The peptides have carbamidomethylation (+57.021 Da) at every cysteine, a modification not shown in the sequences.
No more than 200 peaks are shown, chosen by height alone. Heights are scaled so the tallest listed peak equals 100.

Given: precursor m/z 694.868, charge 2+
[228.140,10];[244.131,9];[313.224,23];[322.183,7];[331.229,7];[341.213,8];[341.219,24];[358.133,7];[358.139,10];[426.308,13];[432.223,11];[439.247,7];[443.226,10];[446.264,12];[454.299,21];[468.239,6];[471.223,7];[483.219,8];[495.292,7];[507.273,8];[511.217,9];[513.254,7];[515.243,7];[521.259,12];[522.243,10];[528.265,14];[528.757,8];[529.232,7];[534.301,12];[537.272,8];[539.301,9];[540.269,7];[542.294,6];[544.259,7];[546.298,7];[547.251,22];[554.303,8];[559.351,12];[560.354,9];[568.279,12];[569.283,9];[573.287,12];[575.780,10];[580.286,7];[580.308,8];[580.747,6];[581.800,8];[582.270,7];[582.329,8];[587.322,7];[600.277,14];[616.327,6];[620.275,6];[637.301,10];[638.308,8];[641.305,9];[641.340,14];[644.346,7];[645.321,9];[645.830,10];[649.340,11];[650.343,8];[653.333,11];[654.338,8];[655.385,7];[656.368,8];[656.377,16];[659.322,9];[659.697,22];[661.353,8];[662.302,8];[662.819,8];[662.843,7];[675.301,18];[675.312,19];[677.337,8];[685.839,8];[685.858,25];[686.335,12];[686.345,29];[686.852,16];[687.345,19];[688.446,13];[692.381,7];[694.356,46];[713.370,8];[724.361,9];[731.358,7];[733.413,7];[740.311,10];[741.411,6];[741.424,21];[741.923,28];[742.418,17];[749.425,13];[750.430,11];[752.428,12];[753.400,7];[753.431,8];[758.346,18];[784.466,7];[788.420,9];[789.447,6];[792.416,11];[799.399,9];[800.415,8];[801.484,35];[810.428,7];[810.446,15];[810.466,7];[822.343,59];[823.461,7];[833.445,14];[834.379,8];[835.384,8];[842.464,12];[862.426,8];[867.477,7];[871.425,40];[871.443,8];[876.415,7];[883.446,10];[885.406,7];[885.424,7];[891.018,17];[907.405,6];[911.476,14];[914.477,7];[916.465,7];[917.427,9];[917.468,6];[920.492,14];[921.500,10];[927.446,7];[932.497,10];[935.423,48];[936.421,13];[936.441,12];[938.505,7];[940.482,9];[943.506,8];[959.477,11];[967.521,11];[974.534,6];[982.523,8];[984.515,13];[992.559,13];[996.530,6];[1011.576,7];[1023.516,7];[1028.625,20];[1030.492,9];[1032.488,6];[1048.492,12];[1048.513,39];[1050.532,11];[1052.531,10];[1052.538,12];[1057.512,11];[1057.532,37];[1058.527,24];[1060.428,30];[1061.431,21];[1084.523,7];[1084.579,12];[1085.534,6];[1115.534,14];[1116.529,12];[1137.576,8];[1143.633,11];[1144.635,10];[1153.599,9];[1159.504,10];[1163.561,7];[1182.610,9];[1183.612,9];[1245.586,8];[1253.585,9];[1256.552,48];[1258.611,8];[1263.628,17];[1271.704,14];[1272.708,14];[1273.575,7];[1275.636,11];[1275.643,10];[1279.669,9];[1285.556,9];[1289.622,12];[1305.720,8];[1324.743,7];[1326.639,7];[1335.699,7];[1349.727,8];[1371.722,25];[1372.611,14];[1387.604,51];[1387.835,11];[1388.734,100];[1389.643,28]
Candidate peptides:
#1 IGGLILM[Oxidation]QDDAAR	99%
PTMs: oxidation on M7
Chemical formula: C58H101N17O20S
Calculated monoisotopic mass: 1387.7130 Da
Explained intensity: 20%
Bond coverage: 7 of 12
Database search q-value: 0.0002
Order not shown by the fragments: G2-L4, D10-R13
Fragment matches: y7 (822.343) | y8 (935.423) | y8-CH4SO (871.425) | y9 (1048.513) | precursor-NH3²⁺ (686.345) | precursor-H2O²⁺ (685.858) | b4 (341.219) | a4 (313.224) | y5 (547.251) | b5 (454.299) | y6 (675.301) | y7-CH4SO (758.346) | precursor-NH3²⁺ isotope (686.852) | y8 isotope (936.421) | a5 (426.308) | y9-CH4SO (984.515) | b8 (842.464) | y4 (432.223) | y12 (1275.636) | y8-H2O (917.427) | y9-H2O (1030.492) | b9-NH3 (940.482) | y12-NH3 (1258.611) | y5-H2O (529.232)
Probably co-isolated: NADGIKPIQDNINKIDAIK (3+, m/z 694.06): b4 (358.139) | y4 (446.264) | b5 (471.223) | y7 (801.484) | b10 (1052.538) | y10 (1143.633) | y11 (1271.704) | b12 (1279.669)

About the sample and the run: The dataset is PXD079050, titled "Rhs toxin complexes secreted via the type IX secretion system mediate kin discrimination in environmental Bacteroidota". Source organism: Chryseobacterium nematophagum. Conditions of this sample: material: culture supernatant (secreted proteins); time: overnight culture; extract: TCA precipitation. The digest was prepared with trypsin. Recorded on timsTOF HT.